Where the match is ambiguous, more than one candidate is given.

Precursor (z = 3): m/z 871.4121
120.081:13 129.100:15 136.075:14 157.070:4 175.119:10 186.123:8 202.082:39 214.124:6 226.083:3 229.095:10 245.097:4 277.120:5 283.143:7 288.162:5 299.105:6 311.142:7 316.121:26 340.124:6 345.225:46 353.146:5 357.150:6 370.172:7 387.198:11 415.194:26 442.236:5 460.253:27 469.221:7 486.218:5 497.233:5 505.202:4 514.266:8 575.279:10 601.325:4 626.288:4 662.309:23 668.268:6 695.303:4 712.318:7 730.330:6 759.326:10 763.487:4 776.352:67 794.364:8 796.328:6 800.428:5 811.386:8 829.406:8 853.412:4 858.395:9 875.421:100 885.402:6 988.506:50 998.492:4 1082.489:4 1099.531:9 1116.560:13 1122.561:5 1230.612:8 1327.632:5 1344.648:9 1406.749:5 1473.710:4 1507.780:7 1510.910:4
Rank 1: SNNVVDTVYFENNQIVNSDN(+0.98)GLR - 0.99
Molecular formula: C110H170N32O42 | Monoisotopic mass: 2611.2150 Da | Share of listed intensity explained: 79% | Bonds covered: 18 of 22 | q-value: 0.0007 | Observed mass: 2611.214 Da
Fragment assignments: F immonium 120.08; Y immonium 136.08; y1 175.12; b2 202.08; NN internal 229.10; FE internal 277.12; YF-CO internal 283.14; YF internal 311.14; b3 316.12; y3 345.23; NNQ internal 357.15; a4 387.20; b4 415.19; y4 460.25; b5-NH3 497.23; FENN internal 505.20; b5 514.27; y5 575.28; y6 662.31; b7-H2O 712.32; b7 730.33; y7-NH3 759.33; y7 776.35; b8-H2O 811.39; b8 829.41; y8-NH3 858.40; y8 875.42; y9 988.51; y19^2+ 1099.53; y10 1116.56; y11 1230.61; y12-NH3 1327.63; y12 1344.65; y13 1473.71

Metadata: Cleavage enzyme: trypsin.